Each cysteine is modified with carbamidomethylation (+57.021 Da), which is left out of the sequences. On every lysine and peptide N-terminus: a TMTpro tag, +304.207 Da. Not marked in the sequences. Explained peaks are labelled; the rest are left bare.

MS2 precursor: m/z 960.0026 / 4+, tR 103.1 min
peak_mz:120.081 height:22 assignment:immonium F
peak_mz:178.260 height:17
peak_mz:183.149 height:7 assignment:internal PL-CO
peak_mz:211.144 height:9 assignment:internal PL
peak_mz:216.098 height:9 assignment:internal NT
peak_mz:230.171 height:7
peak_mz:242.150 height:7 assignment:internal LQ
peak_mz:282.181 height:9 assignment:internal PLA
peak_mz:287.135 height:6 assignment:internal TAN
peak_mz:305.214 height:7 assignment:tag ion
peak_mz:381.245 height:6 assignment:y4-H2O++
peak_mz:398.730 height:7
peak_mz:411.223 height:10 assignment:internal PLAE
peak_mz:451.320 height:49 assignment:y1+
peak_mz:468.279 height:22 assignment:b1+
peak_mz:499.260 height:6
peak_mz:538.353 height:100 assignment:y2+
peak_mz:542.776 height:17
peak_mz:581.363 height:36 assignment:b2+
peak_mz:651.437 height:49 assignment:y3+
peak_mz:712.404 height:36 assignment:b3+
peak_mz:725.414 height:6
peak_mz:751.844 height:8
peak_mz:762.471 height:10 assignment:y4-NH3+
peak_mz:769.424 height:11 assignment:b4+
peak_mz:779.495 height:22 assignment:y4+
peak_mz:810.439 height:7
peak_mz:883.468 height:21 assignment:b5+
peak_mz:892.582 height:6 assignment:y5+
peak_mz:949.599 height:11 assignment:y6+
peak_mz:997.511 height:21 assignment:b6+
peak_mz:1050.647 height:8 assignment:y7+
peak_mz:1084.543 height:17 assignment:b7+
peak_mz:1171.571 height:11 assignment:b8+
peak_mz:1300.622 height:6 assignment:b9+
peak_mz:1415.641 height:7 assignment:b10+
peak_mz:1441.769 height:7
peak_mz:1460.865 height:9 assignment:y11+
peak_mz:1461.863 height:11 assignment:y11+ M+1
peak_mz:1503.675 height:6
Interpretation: YLMGNNSSEDSFLTANTVQPLAETGLQLSK
Conf.: confident
Modifications: only the fixed ones
Chemical formula: C155[13C]14H272N38[15N]4O56S
Mass error: +0.4 ppm
Share of listed intensity explained: 86%
Cleavages seen: 18 of 29
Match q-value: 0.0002
Protein: Acyl-CoA dehydrogenase family member 11 (Acad11, Q80XL6)
Position in protein: 326-355

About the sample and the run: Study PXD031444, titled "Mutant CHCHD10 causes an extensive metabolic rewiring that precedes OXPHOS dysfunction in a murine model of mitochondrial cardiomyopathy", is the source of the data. Sample organism: Mus musculus. Sample conditions: material: heart. Digested with trypsin. Run on Orbitrap Fusion Lumos, fragmented with HCD.